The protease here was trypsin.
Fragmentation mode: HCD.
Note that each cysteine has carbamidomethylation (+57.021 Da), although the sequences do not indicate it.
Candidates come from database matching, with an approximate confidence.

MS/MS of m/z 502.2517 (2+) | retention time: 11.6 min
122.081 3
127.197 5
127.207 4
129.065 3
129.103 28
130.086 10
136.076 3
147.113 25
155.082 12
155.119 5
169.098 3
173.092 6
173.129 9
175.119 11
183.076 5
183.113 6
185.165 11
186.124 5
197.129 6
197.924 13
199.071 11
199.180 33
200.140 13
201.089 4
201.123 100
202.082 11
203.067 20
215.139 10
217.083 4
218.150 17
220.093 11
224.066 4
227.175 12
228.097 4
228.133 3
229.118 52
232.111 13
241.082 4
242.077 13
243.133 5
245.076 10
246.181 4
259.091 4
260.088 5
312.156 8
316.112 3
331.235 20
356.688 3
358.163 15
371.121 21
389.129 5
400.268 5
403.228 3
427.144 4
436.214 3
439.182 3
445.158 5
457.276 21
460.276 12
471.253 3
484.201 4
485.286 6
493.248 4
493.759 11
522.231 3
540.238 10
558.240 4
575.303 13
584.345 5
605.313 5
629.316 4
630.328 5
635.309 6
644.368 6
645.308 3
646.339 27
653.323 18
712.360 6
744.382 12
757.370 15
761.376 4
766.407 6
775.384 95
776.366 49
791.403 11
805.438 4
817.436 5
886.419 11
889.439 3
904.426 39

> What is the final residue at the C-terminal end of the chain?
Lysine, symbol K.

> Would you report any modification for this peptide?
No, there is none to report.

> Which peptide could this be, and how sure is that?
VEEADELAK [firm, 99%]

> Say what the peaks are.
y1 (147.113), y2 (218.150), y3 (331.235), y4 (460.276), y5 (575.303), y6 (646.339), y7 (775.384), y8 (904.426), b2 (229.118), b3 (358.163), y1-H2O (129.103), y1-NH3 (130.086), y2-H2O (200.140), y6-NH3 (629.316), y7-H2O (757.370), y8-H2O (886.419), a2 (201.123), precursor-H2O²⁺ (493.248), int(EL-CO) (215.139), int(DE-CO) (217.083), int(EE-H2O) (241.082), int(EL) (243.133), int(DE) (245.076), int(EE) (259.091), int(EAD) (316.112), int(EEAD) (445.158)

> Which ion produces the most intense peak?
The annotation at m/z 201.123 is a2, which stands for the first 2 residues (VE), charge 1+, minus CO.

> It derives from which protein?
Ras-related protein Rab-23 (RAB23, A0A2B4SHI1), residues 133 to 141.

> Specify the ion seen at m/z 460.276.
m/z 460.276, ion y4, the last 4 residues (ELAK), charge 1+.